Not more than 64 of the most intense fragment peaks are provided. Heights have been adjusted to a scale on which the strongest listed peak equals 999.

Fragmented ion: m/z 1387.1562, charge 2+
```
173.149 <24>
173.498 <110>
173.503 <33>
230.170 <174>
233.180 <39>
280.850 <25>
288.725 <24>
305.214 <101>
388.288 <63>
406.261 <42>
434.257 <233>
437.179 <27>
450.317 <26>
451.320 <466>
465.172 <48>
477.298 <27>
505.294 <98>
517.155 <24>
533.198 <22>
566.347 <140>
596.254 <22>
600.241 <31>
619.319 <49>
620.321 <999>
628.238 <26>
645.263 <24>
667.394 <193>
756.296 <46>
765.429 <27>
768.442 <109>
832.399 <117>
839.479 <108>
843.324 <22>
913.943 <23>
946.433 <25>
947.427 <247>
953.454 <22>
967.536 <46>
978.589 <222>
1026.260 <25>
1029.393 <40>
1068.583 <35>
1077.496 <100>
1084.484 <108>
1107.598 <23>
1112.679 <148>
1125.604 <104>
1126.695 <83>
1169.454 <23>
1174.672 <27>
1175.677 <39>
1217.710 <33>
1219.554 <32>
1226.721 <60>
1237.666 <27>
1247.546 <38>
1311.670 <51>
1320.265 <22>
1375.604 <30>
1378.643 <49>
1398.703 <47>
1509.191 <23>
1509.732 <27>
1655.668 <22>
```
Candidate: [+304.2071]-EADPDDHYQSGEGTQATTDK[+304.2071] - 99%
PTMs: a TMTpro tag on the N-terminus and a TMTpro tag on K20
Molecular formula: C103[13C]14H179N27[15N]4O46
Error: +0.2 ppm
Matched intensity: 70%
Bond coverage: 17 of 19
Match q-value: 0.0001
Protein: Inositol 1,4,5-trisphosphate-gated calcium channel ITPR1 (Itpr1, P29994)
Observed mass: 2772.298 Da
Peak assignments:
| m/z | ion |
|---|---|
| 305.214 | whole tag |
| 406.261 | a1 |
| 434.257 | b1 |
| 451.320 | y1 |
| 465.172 | int. PDDH |
| 477.298 | a2 |
| 505.294 | b2 |
| 566.347 | y2 |
| 620.321 | b3 |
| 628.238 | int. PDDHY |
| 667.394 | y3 |
| 756.296 | int. PDDHYQ |
| 768.442 | y4 |
| 832.399 | b5 |
| 839.479 | y5 |
| 913.943 | y14^2 |
| 947.427 | b6 |
| 967.536 | y6 |
| 1068.583 | y7 |
| 1077.496 | y17^2 |
| 1084.484 | b7 |
| 1107.598 | y8-H2O |
| 1125.604 | y8 |
| 1219.554 | a8 |
| 1247.546 | b8 |
| 1311.670 | y10 |
| 1375.604 | b9 |
| 1378.643 | parent-NH3^2 |
| 1398.703 | y11 |
| 1509.732 | y12-NH3 |

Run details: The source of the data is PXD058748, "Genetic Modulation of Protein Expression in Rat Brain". Derived from Rattus norvegicus. Sample details: material: whole brain. Proteins were cut into peptides with trypsin. Run on Orbitrap Fusion, fragmented with HCD.